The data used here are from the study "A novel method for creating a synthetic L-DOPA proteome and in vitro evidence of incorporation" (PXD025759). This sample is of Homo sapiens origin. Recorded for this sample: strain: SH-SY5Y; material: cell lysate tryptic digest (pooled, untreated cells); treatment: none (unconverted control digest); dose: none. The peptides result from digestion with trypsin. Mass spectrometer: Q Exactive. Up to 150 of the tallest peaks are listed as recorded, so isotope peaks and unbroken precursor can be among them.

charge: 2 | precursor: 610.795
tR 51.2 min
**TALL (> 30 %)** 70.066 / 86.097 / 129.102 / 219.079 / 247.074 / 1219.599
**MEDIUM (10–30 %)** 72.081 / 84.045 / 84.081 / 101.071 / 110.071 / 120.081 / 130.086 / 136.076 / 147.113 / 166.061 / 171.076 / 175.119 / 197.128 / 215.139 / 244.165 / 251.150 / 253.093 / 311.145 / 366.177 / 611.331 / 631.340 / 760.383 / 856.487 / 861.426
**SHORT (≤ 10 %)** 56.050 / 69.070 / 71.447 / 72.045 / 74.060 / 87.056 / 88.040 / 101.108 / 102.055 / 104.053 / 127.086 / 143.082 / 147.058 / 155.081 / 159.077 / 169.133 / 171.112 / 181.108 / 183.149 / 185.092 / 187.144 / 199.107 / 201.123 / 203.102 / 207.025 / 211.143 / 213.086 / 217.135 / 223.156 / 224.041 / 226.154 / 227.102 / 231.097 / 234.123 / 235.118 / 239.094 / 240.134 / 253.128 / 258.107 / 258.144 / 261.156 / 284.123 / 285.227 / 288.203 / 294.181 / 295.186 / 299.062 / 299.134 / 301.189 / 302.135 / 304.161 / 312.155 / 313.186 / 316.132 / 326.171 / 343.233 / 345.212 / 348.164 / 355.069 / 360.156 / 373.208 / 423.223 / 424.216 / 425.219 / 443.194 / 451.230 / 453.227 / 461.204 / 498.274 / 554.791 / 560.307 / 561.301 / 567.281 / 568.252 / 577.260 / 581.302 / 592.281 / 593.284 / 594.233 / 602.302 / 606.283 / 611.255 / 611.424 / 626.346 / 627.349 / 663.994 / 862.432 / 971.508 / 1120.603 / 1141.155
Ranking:
#1 DMITEASQTPK | very high, 99%
Formula: C50H85N13O20S
Calculated monoisotopic mass: 1219.5755 Da
Matched intensity: 49%
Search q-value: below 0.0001
Taxon: Homo sapiens
Order taken from the database: D1-M2, S7-Q8
Marked peaks: imm. P (70.07), imm. T (74.06), imm. E-18 (84.05), imm. K-17 (84.08), imm. L/I (86.10), a(1) (88.04), imm. Q (101.07), imm. K (101.11), imm. E (102.06), imm. M (104.05), y(1)-18 (129.10), y(1)-17 (130.09), y(1) (147.11), a(2) (219.08), y(2)-18 (226.15), y(2) (244.17), b(2) (247.07), int TEA-18 (284.12), int TEA (302.14), y(3) (345.21), b(3) (360.16), b(4)-18 (443.19), b(4) (461.20), y(5) (560.31), y(6) (631.34), y(7) (760.38), y(8) (861.43), y(8)+i (862.43)